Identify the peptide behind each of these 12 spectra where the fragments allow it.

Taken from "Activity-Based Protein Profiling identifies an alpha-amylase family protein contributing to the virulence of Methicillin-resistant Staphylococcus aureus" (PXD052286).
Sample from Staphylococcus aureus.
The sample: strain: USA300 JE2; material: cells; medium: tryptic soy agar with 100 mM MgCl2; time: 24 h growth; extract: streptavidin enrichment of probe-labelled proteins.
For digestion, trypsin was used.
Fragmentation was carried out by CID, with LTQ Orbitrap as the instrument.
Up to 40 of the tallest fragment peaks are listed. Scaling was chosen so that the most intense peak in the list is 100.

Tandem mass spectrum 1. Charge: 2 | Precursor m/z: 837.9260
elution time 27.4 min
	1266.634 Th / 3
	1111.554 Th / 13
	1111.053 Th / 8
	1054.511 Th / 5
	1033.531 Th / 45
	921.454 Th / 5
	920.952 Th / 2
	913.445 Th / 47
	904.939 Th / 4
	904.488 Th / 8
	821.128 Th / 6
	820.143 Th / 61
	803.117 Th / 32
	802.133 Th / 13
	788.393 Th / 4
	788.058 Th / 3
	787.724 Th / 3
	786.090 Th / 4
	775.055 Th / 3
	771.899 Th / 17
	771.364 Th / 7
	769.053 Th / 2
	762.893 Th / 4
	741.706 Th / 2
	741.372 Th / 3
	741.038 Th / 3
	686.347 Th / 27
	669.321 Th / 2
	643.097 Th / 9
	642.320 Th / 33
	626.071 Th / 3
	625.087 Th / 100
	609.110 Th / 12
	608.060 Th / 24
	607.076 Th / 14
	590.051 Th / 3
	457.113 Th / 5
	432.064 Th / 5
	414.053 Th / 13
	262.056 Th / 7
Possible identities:
1. HIGTPGEVLEPGQQVN 80%
2. other 20%
Annotated peaks: 642.320 y6 | 762.893 b15-H2O^2 | 771.364 y7 | 771.899 b15^2 | 904.488 b9 | 1033.531 b10 | 1266.634 y12

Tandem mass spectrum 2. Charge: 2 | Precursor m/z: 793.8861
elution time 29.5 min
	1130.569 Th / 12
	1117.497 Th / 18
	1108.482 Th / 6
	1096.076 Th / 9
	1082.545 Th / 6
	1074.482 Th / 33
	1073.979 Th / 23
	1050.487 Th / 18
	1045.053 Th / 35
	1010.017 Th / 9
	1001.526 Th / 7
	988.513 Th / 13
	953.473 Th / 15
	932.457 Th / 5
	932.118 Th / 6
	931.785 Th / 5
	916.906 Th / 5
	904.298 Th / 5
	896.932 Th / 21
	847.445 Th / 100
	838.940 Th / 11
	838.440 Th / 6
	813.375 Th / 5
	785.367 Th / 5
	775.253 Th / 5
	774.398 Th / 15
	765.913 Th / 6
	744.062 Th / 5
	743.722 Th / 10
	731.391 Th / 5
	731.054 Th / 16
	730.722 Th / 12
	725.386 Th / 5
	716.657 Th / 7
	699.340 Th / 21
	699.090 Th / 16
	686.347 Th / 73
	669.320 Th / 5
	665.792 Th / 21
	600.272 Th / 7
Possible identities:
1. DNNIENIGDGAEVVK 60%
2. other 40%
Annotated peaks: 774.398 y8 | 785.367 p-NH3^2 | 813.375 b7 | 1001.526 y10 | 1130.569 y11

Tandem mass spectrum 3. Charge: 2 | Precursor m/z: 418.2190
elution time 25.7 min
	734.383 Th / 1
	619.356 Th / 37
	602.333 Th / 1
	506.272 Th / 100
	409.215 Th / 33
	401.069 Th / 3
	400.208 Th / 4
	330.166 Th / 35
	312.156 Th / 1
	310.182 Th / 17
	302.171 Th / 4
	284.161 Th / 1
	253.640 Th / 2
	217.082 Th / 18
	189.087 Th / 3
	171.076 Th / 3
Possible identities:
1. TDLPSFR 98%
Monoisotopic mass: 834.4236 Da; Precursor mass error: -0.1 ppm
Annotated peaks: 189.087 a2 | 217.082 b2 | 253.640 y4^2 | 302.171 a3 | 310.182 y5^2 | 312.156 b3-H2O | 330.166 b3 | 506.272 y4 | 602.333 y5-NH3 | 619.356 y5 | 734.383 y6

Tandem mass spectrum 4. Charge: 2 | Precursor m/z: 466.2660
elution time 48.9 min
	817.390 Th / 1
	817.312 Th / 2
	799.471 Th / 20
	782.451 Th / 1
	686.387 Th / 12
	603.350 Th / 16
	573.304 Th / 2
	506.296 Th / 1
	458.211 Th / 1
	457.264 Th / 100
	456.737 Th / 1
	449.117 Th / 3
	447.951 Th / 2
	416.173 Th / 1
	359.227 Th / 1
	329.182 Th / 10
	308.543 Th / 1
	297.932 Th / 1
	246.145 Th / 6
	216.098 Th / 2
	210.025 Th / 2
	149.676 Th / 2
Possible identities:
1. TNIPFLIN 99%
Monoisotopic mass: 930.5175 Da; Precursor mass error: -0.0 ppm; Termini: one end was not made by the enzyme
Annotated peaks: 216.098 b2 | 246.145 y2 | 329.182 b3 | 359.227 y3 | 457.264 p-H2O^2 | 506.296 y4 | 573.304 b5 | 603.350 y5 | 686.387 b6 | 782.451 b7-NH3 | 799.471 b7

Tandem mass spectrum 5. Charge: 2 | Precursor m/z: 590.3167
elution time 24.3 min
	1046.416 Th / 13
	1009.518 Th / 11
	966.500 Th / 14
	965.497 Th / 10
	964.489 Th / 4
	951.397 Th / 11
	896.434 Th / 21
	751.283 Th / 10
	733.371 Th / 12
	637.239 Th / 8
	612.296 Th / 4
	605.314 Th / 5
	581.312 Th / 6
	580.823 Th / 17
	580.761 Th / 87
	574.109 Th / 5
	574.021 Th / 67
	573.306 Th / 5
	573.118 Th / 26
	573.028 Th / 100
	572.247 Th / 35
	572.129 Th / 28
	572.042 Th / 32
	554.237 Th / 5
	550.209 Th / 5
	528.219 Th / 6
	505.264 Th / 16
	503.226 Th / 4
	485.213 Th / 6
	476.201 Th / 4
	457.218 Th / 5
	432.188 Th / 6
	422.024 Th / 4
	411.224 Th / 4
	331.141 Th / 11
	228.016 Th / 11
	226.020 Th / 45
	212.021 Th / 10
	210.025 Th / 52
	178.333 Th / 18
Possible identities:
1. VALYQEVETK 85%
2. other 15%
Monoisotopic mass: 1178.6183 Da; Precursor mass error: +0.5 ppm; Termini: one end was not made by the enzyme
Annotated peaks: 505.264 y8^2 | 581.312 p-H2O^2 | 605.314 y5 | 733.371 y6 | 896.434 y7 | 1009.518 y8

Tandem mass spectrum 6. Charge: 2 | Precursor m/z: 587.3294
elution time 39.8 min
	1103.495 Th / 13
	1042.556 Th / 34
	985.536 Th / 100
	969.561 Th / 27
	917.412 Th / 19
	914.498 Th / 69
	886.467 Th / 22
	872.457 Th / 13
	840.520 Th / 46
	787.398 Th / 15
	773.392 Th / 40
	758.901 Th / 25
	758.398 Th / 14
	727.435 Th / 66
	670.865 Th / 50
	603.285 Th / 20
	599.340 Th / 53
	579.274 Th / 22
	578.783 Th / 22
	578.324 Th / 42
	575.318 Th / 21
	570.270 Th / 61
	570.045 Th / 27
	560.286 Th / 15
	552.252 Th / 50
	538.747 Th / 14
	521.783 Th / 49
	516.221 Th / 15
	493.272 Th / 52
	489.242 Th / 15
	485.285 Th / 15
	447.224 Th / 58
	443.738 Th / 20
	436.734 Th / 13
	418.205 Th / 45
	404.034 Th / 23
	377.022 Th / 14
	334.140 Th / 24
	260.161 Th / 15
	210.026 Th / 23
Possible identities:
1. GFEIKPEIAGL 99%
Monoisotopic mass: 1172.6441 Da; Precursor mass error: +0.1 ppm; Termini: one end was not made by the enzyme
Annotated peaks: 260.161 y3 | 334.140 b3 | 447.224 b4 | 485.285 y9^2 | 493.272 b9^2 | 521.783 b10^2 | 575.318 b5 | 578.324 p-H2O^2 | 599.340 y6 | 727.435 y7 | 840.520 y8 | 914.498 b8 | 969.561 y9 | 985.536 b9 | 1042.556 b10

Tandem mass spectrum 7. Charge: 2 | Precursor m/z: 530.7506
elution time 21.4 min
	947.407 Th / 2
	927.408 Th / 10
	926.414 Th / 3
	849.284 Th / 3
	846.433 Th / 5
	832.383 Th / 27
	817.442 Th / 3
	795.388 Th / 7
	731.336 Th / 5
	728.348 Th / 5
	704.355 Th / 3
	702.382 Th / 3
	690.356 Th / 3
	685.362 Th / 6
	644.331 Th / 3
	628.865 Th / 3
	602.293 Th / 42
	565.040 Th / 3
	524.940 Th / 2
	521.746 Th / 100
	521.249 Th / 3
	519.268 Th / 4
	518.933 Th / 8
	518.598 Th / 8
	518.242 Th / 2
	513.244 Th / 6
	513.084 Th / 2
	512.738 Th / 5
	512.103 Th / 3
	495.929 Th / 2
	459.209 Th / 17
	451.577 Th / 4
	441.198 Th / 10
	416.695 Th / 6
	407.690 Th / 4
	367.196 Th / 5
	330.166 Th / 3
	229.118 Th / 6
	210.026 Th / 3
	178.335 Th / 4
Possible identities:
1. IDTEPYSVH 98%
Monoisotopic mass: 1059.4873 Da; Precursor mass error: -0.6 ppm; Termini: one end was not made by the enzyme
Annotated peaks: 229.118 b2 | 330.166 b3 | 407.690 y7-H2O^2 | 416.695 y7^2 | 441.198 b4-H2O | 459.209 b4 | 521.746 p-H2O^2 | 602.293 y5 | 731.336 y6 | 832.383 y7 | 947.407 y8

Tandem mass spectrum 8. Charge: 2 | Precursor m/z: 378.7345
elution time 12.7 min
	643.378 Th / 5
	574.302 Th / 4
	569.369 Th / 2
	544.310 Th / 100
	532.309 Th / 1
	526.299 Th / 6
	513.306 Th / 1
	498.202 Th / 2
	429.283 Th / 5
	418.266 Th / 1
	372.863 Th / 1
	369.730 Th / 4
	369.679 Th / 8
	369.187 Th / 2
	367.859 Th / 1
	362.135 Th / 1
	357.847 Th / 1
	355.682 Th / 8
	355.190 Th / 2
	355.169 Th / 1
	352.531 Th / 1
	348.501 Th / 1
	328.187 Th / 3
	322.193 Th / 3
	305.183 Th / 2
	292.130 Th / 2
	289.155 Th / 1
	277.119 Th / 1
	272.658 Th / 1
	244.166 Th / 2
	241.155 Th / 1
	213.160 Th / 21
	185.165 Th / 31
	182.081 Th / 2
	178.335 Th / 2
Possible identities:
1. LVDGKPK 90%
Monoisotopic mass: 755.4541 Da; Precursor mass error: +0.4 ppm; Termini: one end was not made by the enzyme
Annotated peaks: 185.165 a2 | 213.160 b2 | 244.166 y2 | 272.658 y5^2 | 322.193 y6^2 | 328.187 b3 | 369.730 p-H2O^2 | 429.283 y4 | 513.306 b5 | 526.299 y5-H2O | 544.310 y5 | 643.378 y6

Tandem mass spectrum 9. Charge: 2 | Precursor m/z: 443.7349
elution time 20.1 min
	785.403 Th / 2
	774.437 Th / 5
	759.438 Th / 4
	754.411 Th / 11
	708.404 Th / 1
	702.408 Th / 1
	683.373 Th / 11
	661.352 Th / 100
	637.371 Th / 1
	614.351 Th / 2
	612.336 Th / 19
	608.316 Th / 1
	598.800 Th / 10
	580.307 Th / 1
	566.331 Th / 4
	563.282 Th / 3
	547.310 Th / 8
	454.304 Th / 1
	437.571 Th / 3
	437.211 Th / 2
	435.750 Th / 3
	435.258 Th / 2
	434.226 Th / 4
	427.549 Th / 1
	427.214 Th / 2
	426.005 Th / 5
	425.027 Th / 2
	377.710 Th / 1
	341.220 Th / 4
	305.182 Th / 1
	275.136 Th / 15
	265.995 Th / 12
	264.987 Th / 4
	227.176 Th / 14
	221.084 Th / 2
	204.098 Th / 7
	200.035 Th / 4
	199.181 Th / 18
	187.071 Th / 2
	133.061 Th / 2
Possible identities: none found

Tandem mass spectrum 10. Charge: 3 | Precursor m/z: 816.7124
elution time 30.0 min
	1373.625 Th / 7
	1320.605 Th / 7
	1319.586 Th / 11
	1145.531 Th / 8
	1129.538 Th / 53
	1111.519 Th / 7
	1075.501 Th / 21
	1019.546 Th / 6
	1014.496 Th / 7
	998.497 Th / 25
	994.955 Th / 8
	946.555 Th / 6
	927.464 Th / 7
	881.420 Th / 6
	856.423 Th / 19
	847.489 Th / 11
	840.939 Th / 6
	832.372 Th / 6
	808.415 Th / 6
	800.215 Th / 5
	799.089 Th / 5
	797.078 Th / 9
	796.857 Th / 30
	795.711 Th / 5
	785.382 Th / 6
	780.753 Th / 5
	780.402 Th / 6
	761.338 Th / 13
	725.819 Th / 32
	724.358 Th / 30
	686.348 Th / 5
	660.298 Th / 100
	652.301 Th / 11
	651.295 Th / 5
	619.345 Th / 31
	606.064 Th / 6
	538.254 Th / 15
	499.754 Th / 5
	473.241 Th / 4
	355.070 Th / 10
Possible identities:
1. ISQMPVEAAAMPM(ox)PQAQSTDSNK 90%
Monoisotopic mass: 2447.1131 Da; Precursor mass error: +0.9 ppm; Termini: one end was not made by the enzyme
Annotated peaks: 538.254 y10^2 | 651.295 y6 | 660.298 y12^2 | 725.819 y13^2 | 761.338 y14^2 | 785.382 b7 | 796.857 y15^2 | 832.372 y16^2 | 856.423 b8 | 927.464 b9 | 994.955 y19^2 | 998.497 b10 | 1075.501 y10 | 1111.519 b11-H2O | 1129.538 b11 | 1319.586 y12 | 1373.625 b13

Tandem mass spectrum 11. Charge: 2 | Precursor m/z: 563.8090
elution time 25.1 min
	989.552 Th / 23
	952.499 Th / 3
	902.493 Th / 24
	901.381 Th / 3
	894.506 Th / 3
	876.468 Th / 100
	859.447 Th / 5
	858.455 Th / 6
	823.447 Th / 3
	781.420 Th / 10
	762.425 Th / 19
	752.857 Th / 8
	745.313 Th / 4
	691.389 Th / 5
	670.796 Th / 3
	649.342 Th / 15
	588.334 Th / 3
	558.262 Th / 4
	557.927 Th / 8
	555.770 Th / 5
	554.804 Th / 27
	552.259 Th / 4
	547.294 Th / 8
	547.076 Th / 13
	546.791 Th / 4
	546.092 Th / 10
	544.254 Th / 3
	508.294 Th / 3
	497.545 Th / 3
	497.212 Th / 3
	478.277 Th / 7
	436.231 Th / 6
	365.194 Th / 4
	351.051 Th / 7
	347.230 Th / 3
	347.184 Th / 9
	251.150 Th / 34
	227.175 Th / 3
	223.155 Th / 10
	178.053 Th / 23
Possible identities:
1. HLNINVFNR 99%
Monoisotopic mass: 1125.6043 Da; Precursor mass error: -0.8 ppm; Termini: one end was not made by the enzyme
Annotated peaks: 223.155 a2 | 251.150 b2 | 347.184 b3-H2O | 365.194 b3 | 436.231 y3 | 478.277 b4 | 554.804 p-H2O^2 | 649.342 y5 | 691.389 b6 | 762.425 y6 | 859.447 y7-NH3 | 876.468 y7 | 952.499 b8 | 989.552 y8

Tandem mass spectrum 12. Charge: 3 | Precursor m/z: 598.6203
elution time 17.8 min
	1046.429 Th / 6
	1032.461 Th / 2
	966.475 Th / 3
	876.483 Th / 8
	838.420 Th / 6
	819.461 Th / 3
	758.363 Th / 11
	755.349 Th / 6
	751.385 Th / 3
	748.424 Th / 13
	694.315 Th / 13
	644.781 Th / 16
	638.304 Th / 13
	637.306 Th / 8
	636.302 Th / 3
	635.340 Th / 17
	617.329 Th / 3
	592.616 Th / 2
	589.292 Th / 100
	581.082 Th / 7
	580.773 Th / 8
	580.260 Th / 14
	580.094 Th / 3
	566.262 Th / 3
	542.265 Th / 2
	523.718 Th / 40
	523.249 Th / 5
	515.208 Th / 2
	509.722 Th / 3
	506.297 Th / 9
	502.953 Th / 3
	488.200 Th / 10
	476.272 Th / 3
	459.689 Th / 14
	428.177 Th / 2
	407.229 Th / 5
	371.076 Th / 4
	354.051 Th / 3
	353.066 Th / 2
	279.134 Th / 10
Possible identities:
1. HGVHDENEGAIEVKPY 90%
Monoisotopic mass: 1792.8380 Da; Precursor mass error: +0.6 ppm; Termini: one end was not made by the enzyme
Annotated peaks: 279.134 y2 | 407.229 y3 | 459.689 b8^2 | 488.200 b9^2 | 506.297 y4 | 515.208 b10-NH3^2 | 523.718 b10^2 | 580.260 b11^2 | 592.616 p-H2O^3 | 617.329 y5-H2O | 635.340 y5 | 644.781 b12^2 | 694.315 b13^2 | 748.424 y6 | 758.363 b14^2 | 819.461 y7 | 876.483 y8 | 1046.429 b10